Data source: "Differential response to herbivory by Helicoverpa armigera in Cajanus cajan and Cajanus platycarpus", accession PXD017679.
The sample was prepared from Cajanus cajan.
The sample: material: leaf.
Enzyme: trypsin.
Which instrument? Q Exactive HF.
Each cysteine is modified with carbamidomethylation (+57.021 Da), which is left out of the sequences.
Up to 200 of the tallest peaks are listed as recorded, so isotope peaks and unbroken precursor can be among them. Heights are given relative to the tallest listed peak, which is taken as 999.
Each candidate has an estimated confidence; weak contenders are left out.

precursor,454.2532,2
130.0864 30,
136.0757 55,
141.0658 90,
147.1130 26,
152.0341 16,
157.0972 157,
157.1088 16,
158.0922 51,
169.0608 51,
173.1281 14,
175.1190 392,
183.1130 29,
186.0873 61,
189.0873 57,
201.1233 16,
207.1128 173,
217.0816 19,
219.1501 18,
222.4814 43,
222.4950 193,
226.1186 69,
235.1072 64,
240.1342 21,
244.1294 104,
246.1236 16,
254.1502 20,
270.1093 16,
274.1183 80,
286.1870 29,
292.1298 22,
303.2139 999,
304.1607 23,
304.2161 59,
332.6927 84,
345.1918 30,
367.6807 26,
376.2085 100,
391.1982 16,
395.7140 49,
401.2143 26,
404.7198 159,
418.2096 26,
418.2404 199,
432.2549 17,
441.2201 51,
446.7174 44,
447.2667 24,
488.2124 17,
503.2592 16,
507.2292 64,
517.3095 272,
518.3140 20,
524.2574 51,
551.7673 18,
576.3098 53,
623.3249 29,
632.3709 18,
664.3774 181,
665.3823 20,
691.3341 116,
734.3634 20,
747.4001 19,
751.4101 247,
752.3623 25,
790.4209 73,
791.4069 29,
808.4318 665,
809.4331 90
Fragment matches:
y1: 175.1190
y2: 303.2139
y3: 418.2404
y4: 517.3095
y5: 664.3774
y5 2+: 332.6927
y6: 751.4101
y6 2+: 376.2085
y7: 808.4318
y7 2+: 404.7198
b2: 157.0972
b3: 244.1294
b4: 391.1982
y1-H2O: 157.1088
y1-NH3: 158.0922
y2-NH3: 286.1870
y3-NH3: 401.2143
y7-H2O: 790.4209
y7-NH3: 791.4069
y7-H2O 2+: 395.7140
b3-H2O: 226.1186
int. SF-CO: 207.1128
int. SF: 235.1072
int. GSF-H2O: 274.1183
int. GSF: 292.1298
y2 isotope: 304.2161
y4 isotope: 518.3140
y5 isotope: 665.3823
y7 isotope: 809.4331
Top hit: VGSFVDKR (confidence 99%)
Modifications: none; Calculated monoisotopic mass: 906.4923 Da; Explained intensity: 75%; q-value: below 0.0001; From protein: Zeta-carotene desaturase (KK1_007127, A0A151U5C7); Protein positions: 105-112; Organism: Cajanus cajan; Precursor neutral mass: 906.492 Da; Order not shown by the fragments: none